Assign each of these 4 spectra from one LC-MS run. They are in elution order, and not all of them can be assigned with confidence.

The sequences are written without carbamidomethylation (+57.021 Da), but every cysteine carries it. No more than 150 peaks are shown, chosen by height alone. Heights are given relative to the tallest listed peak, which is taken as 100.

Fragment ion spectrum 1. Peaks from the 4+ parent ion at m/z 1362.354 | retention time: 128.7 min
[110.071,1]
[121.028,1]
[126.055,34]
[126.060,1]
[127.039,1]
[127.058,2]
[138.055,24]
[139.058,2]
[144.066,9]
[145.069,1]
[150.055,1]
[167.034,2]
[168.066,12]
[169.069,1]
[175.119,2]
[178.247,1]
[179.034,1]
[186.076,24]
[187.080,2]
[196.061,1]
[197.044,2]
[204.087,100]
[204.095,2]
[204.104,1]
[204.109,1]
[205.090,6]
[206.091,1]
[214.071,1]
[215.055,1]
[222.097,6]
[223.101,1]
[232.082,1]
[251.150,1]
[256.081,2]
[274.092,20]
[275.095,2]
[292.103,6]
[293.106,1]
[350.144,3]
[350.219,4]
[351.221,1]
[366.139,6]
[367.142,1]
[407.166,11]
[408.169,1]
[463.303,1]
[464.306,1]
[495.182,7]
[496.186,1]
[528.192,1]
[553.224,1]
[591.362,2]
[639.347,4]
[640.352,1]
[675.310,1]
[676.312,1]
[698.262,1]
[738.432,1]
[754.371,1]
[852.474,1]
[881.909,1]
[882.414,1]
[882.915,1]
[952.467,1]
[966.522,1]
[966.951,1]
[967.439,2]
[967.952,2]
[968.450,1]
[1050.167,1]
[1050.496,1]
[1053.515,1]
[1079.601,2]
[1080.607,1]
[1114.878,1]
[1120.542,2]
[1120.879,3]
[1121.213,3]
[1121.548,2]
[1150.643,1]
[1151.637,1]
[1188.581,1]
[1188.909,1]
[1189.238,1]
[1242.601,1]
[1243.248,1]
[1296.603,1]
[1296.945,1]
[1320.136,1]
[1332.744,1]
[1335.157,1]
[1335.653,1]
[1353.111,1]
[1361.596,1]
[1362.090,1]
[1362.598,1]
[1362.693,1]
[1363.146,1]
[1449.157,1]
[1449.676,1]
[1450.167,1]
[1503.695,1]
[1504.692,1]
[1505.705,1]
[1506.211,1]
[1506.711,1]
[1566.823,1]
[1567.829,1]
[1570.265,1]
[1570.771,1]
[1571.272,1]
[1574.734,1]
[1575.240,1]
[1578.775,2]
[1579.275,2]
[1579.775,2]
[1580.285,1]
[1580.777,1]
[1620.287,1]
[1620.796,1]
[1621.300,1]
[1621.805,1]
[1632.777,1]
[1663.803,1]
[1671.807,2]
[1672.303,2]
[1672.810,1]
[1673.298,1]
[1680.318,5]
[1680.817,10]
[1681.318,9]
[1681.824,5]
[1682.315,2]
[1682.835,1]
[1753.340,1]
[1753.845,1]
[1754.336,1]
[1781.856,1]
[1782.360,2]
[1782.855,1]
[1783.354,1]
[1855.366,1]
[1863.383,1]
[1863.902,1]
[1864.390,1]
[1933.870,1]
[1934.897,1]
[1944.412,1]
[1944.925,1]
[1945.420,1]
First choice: VIHLQFNNIASITDDTFCKANDTSYIR with an N-glycan of about 2288 Da, composition not settled, taking the precursor as the M+2 isotope peak (prob. 90%)
Neutral mass: 5445.387 Da
Fragment assignments: ox HexNAc fragment (138.06), ox HexNAc fragment+i (139.06), ox HexNAc fragment (144.07), ox HexNAc fragment+i (145.07), ox HexNAc-2H2O (168.07), ox HexNAc-2H2O+i (169.07), y1 (175.12), ox HexNAc-H2O (186.08), ox HexNAc-H2O+i (187.08), ox HexNAc (204.09), internal IH (251.15), ox NeuAc-H2O (274.09), ox NeuAc-H2O+i (275.10), ox NeuAc (292.10), ox NeuAc+i (293.11), b3 (350.22), b3+i (351.22), ox HexHexNAc (366.14), ox HexHexNAc+i (367.14), b4 (463.30), b4+i (464.31), ox Hex2HexNAc (528.19), b5 (591.36), y5 (639.35), y5+i (640.35), b6 (738.43), b8 (966.52), b9 (1079.60), b9+i (1080.61), Y1(3+) (1120.54), Y1(3+)+i (1120.88), Y1(3+)+2i (1121.21), Y1(3+)+3i (1121.55), b10 (1150.64), b10+i (1151.64), Y0(2+) (1578.78), Y0(2+)+i (1579.28), Y0(2+)+2i (1579.78), Y0(2+)+3i (1580.29), Y1(2+) (1680.32), Y1(2+)+i (1680.82), Y1(2+)+2i (1681.32), Y1(2+)+3i (1681.82)

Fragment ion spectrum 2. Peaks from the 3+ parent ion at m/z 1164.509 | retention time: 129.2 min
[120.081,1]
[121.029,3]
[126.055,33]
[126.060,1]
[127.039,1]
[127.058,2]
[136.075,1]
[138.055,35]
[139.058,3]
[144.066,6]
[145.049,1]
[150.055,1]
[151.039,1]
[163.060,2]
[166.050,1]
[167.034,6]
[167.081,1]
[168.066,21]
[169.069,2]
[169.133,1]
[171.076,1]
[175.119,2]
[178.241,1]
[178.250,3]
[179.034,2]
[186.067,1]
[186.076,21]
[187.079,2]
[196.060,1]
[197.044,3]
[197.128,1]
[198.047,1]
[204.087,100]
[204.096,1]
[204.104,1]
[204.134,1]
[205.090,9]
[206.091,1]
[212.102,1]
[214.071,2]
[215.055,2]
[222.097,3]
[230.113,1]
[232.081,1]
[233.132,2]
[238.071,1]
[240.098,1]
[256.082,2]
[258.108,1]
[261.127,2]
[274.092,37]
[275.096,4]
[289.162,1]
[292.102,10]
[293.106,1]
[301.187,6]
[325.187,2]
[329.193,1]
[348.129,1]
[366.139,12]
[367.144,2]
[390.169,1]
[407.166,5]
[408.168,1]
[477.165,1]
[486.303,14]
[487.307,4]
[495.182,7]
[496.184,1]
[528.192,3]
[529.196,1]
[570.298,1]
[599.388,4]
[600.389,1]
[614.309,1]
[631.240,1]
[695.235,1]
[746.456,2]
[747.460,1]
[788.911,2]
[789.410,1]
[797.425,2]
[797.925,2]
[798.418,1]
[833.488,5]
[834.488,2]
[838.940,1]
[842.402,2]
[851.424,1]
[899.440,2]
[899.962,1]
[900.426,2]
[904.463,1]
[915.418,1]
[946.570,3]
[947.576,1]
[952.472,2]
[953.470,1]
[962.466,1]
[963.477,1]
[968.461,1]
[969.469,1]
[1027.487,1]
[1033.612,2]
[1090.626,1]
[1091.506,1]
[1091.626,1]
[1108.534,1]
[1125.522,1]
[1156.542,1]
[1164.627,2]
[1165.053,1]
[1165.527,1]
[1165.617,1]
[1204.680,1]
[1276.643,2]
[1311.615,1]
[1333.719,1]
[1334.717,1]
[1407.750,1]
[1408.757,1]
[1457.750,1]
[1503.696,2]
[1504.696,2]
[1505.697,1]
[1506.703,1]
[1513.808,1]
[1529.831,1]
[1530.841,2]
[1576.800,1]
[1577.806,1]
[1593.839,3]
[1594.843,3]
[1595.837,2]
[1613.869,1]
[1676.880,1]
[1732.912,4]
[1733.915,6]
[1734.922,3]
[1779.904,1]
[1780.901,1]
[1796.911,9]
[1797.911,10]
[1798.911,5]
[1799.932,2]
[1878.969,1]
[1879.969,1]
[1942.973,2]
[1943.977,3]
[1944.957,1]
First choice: M(+15.99)IEN(+1897.68)GSLSFLPTLR (prob. 90%)
Calculated monoisotopic mass: 3490.5053 Da | Neutral mass: 3490.505 Da
Fragment assignments: ox HexNAc fragment (138.06), ox HexNAc fragment+i (139.06), ox HexNAc fragment (144.07), ox HexNAc-2H2O (168.07), ox HexNAc-2H2O+i (169.07), y1 (175.12), ox HexNAc-H2O (186.08), ox HexNAc-H2O+i (187.08), b2-CH4SO (197.13), ox HexNAc (204.09), a2 (233.13), b2 (261.13), ox NeuAc-H2O (274.09), ox NeuAc-H2O+i (275.10), ox NeuAc (292.10), ox NeuAc+i (293.11), ox HexHexNAc (366.14), ox HexHexNAc+i (367.14), b3 (390.17), y4 (486.30), y4+i (487.31), ox Hex2HexNAc (528.19), ox Hex2HexNAc+i (529.20), y5 (599.39), y5+i (600.39), y6 (746.46), y6+i (747.46), Y0(2+) (797.43), Y0(2+)+i (797.93), y7 (833.49), y7+i (834.49), y8 (946.57), y8+i (947.58), y9 (1033.61), y10 (1090.63), y10+i (1091.63), y12 (1333.72), y12+i (1334.72), Y0 (1593.84), Y0+i (1594.84), Y0+2i (1595.84), Y1 (1796.91), Y1+i (1797.91), Y1+2i (1798.91), Y1+Fuc (1942.97), Y1+Fuc+i (1943.98)

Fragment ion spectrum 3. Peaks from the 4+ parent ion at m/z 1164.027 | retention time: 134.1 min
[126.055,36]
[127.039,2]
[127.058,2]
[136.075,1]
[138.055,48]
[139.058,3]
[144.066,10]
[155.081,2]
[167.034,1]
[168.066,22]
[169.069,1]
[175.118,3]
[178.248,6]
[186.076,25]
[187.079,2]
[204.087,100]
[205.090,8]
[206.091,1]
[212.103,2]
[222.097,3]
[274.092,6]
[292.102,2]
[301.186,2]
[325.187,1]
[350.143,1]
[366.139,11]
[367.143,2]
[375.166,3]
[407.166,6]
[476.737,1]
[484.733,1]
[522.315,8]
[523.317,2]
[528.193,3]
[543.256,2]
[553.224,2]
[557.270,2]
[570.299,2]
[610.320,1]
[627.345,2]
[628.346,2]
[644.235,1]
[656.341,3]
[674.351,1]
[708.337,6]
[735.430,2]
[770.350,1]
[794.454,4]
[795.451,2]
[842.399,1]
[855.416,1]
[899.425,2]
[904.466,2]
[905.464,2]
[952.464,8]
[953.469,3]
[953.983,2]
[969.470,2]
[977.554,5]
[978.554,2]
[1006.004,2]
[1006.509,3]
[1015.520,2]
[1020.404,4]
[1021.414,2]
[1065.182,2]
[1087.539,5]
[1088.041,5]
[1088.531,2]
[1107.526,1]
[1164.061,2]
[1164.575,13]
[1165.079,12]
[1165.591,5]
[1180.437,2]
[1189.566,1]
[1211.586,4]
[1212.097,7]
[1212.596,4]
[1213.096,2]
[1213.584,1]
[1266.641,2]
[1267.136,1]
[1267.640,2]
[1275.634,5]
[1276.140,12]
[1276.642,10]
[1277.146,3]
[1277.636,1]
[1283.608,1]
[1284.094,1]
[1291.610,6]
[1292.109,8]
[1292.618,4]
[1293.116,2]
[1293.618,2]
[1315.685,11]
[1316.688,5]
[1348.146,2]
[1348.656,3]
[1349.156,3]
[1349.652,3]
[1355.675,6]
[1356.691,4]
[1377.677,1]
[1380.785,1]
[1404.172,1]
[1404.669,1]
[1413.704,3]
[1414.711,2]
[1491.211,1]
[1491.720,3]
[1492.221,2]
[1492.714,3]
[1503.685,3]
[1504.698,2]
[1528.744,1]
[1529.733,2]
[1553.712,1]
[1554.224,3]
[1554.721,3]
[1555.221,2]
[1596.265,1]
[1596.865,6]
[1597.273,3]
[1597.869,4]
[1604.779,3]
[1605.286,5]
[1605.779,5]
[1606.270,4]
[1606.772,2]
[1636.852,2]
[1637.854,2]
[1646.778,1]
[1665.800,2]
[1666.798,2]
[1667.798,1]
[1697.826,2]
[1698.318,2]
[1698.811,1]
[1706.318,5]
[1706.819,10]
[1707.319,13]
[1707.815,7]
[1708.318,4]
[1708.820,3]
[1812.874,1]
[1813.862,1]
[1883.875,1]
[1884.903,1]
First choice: INGTQICPNDLVAFHDFSSDLENVPHLR carrying about 1445 Da of N-glycan of unsettled composition (prob. 90%)
Neutral mass: 4652.079 Da
Fragment assignments: ox HexNAc fragment (138.06), ox HexNAc fragment+i (139.06), ox HexNAc fragment (144.07), ox HexNAc-2H2O (168.07), ox HexNAc-2H2O+i (169.07), y1 (175.12), ox HexNAc-H2O (186.08), ox HexNAc-H2O+i (187.08), ox HexNAc (204.09), ox HexNAc+i (205.09), ox HexNAc+2i (206.09), internal PN (212.10), ox HexHexNAc (366.14), ox HexHexNAc+i (367.14), y4 (522.32), y4+i (523.32), ox Hex2HexNAc (528.19), b6-NH3 (610.32), b6 (627.35), y6 (735.43), b7-NH3 (770.35), y8 (977.55), y8+i (978.55), y21(2+) (1211.59), y21(2+)+i (1212.10), y21(2+)+2i (1212.60), y21(2+)+3i (1213.10), y11 (1266.64), y11+i (1267.64), y22(2+) (1291.61), y22(2+)+i (1292.11), y22(2+)+2i (1292.62), y22(2+)+3i (1293.12), y23(2+) (1348.15), y23(2+)+i (1348.66), y23(2+)+2i (1349.16), y23(2+)+3i (1349.65), y12 (1413.70), y12+i (1414.71), y26(2+) (1491.21), y26(2+)+i (1491.72), y26(2+)+2i (1492.22), y26(2+)+3i (1492.71), y13 (1528.74), Y0(2+) (1604.78), Y0(2+)+i (1605.29), Y0(2+)+2i (1605.78), Y0(2+)+3i (1606.27), y14 (1665.80), y14+i (1666.80), y14+2i (1667.80), Y1(2+) (1706.32), Y1(2+)+i (1706.82), Y1(2+)+2i (1707.32), Y1(2+)+3i (1707.82), y15 (1812.87), y15+i (1813.86), y16 (1883.88)

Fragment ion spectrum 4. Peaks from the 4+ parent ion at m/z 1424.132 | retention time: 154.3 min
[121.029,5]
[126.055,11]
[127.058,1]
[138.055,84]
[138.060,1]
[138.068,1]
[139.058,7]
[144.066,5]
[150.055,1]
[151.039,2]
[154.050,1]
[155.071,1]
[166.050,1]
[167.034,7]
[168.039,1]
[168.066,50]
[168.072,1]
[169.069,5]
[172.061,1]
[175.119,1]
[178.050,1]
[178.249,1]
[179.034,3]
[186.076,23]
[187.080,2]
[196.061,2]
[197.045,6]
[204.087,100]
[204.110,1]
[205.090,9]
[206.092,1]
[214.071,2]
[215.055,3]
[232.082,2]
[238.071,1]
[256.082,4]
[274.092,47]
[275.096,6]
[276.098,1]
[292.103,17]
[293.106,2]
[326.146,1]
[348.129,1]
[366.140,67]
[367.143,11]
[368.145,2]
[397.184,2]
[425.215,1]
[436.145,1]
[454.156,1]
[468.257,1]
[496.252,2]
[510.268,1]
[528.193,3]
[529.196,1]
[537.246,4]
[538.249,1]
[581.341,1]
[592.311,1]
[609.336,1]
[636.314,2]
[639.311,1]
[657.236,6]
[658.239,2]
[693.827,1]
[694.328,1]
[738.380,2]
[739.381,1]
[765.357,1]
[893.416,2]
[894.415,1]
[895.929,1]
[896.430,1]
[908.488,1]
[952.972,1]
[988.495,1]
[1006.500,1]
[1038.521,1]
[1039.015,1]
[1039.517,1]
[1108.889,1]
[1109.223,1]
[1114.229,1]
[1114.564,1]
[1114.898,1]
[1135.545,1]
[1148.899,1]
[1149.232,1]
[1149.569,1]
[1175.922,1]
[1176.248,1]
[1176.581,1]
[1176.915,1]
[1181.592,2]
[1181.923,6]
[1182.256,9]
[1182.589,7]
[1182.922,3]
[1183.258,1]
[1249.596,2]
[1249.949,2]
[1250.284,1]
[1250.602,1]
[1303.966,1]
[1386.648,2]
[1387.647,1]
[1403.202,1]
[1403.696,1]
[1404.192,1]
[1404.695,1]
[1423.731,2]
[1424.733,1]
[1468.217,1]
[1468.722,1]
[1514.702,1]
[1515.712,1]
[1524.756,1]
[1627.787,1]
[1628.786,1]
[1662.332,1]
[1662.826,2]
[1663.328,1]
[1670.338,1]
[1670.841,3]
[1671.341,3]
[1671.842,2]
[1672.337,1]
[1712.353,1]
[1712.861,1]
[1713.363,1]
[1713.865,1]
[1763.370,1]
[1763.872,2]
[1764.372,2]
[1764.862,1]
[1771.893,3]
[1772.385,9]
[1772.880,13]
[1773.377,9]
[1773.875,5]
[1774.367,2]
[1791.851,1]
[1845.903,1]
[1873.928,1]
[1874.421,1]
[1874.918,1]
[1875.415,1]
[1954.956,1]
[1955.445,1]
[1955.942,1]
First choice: unknown
Neutral mass: 5692.499 Da

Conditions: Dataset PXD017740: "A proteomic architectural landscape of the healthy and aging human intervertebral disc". Source organism: Homo sapiens. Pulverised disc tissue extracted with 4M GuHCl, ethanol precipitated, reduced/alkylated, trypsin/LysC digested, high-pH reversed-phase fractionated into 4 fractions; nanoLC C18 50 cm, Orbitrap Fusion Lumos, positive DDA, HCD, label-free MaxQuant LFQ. Cleaved with trypsin. The peptide ions were fragmented by HCD; the mass spectrometer was Orbitrap Fusion Lumos.